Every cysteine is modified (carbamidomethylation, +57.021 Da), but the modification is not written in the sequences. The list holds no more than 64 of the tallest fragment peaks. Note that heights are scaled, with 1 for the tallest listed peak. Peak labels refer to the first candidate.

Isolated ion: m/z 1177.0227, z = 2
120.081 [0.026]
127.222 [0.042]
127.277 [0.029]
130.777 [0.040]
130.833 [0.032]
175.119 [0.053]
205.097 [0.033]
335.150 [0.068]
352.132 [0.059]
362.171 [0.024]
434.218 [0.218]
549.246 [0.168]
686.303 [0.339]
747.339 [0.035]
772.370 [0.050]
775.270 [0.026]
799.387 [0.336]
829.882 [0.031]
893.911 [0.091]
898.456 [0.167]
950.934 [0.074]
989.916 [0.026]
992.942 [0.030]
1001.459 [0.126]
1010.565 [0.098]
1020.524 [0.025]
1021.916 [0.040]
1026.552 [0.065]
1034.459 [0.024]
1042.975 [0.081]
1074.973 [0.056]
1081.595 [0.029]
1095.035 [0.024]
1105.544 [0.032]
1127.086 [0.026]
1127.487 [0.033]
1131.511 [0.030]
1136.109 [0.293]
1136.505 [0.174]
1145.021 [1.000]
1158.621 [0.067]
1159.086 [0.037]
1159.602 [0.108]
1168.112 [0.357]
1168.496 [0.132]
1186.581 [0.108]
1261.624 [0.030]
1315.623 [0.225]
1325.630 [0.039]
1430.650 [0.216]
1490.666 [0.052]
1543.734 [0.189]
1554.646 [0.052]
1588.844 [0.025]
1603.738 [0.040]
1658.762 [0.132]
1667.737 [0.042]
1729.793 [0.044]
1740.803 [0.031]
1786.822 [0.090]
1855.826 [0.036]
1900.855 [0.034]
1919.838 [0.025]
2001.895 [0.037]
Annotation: 120.081 -> F immonium | 175.119 -> y1 | 205.097 -> b2 | 335.150 -> y2 | 352.132 -> b3 | 434.218 -> y3 | 549.246 -> y4 | 686.303 -> y5 | 772.370 -> y12++ | 799.387 -> y6 | 829.882 -> y13++ | 893.911 -> y15++ | 898.456 -> y7 | 950.934 -> y16++ | 992.942 -> y17-NH3++ | 1001.459 -> y17++ | 1026.552 -> y8 | 1042.975 -> y18-CH4SO++ | 1074.973 -> y18++ | 1145.021 -> p-CH4SO++ | 1186.581 -> y9 | 1315.623 -> y10 | 1430.650 -> y11 | 1490.666 -> b14-CH4SO | 1543.734 -> y12 | 1554.646 -> b14 | 1603.738 -> b15-CH4SO | 1658.762 -> y13 | 1667.737 -> b15 | 1729.793 -> y14 | 1740.803 -> b16-CH4SO | 1786.822 -> y15 | 1855.826 -> b17-CH4SO | 1900.855 -> y16 | 1919.838 -> b17 | 2001.895 -> y17
Likeliest peptide: GFM(ox)TNGADIDECKVIHDVCR
Estimated confidence: 99%
Molecular formula: C96H153N29O34S3
Share of listed intensity explained: 70%
Cleavages seen: 18 of 19
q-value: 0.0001
Taxon: Homo sapiens
Precursor neutral mass: 2352.031 Da

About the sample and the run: The sample analysed here came from Homo sapiens. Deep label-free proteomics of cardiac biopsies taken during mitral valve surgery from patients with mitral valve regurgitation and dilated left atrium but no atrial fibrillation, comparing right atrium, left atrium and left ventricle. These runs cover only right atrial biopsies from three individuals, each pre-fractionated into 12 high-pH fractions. Sample conditions: material: right atrium biopsy; clinical group: mitral valve regurgitation; fraction: 8. Proteins were subjected to digestion with trypsin. Fragmentation by HCD; spectra measured on Q Exactive.